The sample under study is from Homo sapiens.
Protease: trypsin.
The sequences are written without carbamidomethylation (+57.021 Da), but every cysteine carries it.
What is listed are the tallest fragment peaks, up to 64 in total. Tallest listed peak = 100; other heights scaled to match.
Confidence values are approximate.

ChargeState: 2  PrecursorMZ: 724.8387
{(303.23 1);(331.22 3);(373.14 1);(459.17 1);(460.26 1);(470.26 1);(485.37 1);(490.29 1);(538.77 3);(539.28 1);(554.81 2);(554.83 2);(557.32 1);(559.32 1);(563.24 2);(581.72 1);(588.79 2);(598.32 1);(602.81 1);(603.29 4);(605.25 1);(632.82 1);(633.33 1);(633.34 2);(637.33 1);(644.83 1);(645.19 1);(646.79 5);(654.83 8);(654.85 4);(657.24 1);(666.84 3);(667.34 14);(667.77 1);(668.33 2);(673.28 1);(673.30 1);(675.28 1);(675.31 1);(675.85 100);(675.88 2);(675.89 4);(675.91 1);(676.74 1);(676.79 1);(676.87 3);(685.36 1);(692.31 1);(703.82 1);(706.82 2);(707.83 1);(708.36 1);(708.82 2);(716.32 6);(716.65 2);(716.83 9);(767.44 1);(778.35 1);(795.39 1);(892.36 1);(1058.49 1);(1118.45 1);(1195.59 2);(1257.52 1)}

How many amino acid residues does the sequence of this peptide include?
It contains 11 residues.

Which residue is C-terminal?
Arginine [R].

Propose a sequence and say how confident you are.
1. NEEPVRS(+79.97)PERR | 0.99

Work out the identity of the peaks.
precursor-H3PO4 2+ at 675.85, precursor-NH3 2+ at 716.32, y9 2+ at 603.29, y2 at 331.22, y8 2+ at 538.77, b10-H3PO4 2+ at 588.79, b7 at 892.36, y3 at 460.26, b10-NH3 at 1257.52, y4 at 557.32, b9 at 1118.45

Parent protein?
SWI/SNF complex subunit SMARCC1 (SMARCC1, Q92922), residues 304 to 314.

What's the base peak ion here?
mz=675.85; ion=precursor-H3PO4 2+; description=the whole peptide after loss of phosphoric acid

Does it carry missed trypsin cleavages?
2, located after R6 and R10.

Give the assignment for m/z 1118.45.
At m/z 1118.45: b9, corresponding to the first 9 residues (NEEPVRSPE), charge 1+.